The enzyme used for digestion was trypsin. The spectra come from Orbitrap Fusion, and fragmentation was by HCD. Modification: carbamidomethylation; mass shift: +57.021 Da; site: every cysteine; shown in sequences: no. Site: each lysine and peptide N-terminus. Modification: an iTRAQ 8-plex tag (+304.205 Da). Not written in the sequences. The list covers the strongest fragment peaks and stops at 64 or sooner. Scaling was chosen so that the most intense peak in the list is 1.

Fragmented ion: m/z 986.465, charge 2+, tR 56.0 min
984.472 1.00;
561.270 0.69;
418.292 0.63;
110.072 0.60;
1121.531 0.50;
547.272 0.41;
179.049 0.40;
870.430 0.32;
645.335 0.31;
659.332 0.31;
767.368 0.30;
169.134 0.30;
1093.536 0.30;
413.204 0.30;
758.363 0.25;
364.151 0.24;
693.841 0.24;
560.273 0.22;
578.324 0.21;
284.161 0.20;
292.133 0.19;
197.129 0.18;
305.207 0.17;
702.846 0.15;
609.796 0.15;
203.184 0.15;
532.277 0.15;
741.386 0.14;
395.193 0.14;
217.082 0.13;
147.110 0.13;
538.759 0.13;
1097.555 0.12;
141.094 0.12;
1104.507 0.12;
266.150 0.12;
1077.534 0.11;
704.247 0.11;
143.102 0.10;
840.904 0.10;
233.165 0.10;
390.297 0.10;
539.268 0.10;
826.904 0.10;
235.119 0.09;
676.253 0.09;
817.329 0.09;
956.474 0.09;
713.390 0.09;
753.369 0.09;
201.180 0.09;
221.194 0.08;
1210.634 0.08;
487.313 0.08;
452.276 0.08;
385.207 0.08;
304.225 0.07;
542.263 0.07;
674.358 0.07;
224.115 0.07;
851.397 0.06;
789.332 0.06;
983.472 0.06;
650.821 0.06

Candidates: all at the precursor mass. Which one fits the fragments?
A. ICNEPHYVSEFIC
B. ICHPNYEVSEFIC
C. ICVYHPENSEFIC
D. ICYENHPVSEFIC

D.

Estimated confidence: near certain
Fragment matches:
110.072 H immonium
169.134 int(PV-CO)
179.049 y1
197.129 int(PV)
217.082 int(SE)
235.119 int(HP)
266.150 int(PVS-H2O)
284.161 int(PVS)
292.133 y2
364.151 int(SEF)
390.297 a1
413.204 int(PVSE)
418.292 b1
560.273 int(PVSEF)
561.270 b6²⁺
578.324 b2
609.796 b7²⁺
650.821 b8-NH3²⁺
659.332 b8²⁺
693.841 b9-H2O²⁺
702.846 b9²⁺
713.390 a3
741.386 b3
758.363 b10-H2O²⁺
767.368 b10²⁺
840.904 b11²⁺
851.397 y7
870.430 b4
956.474 a5
984.472 b5
1093.536 a6
1104.507 b6-NH3
1121.531 b6